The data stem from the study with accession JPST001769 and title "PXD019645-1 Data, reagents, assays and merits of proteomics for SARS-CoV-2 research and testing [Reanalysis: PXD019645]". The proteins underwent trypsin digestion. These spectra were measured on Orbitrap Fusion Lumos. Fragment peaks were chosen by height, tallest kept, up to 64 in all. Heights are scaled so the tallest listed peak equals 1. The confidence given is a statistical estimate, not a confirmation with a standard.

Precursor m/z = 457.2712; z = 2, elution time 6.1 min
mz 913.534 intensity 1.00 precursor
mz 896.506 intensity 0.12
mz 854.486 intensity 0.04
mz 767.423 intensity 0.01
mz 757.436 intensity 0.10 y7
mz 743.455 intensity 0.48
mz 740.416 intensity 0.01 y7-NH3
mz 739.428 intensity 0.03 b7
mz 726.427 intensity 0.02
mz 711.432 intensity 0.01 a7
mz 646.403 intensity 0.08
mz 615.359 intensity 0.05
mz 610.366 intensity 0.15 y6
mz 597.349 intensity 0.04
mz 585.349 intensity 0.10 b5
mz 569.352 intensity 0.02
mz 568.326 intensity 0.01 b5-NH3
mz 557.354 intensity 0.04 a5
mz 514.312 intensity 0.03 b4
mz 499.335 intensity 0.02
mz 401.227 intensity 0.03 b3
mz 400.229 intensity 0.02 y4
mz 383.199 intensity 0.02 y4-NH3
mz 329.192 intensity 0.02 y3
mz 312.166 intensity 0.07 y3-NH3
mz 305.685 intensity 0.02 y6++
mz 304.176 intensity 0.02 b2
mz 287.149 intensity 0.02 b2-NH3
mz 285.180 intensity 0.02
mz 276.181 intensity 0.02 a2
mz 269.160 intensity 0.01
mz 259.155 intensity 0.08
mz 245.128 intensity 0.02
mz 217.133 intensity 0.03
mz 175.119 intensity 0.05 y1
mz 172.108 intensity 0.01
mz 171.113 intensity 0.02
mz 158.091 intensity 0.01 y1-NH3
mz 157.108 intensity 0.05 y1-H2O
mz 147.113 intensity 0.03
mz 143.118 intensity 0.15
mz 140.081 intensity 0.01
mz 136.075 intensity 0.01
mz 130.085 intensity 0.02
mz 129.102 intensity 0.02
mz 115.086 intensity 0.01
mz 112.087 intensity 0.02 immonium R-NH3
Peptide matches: {"RFPLAPGR": 0.99}
PTMs: none
Monoisotopic mass: 912.5294 Da
Precursor mass error: -1.7 ppm
Backbone bonds with an ion: 6 of 7
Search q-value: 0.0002
Residues the ladder does not order: P6-G7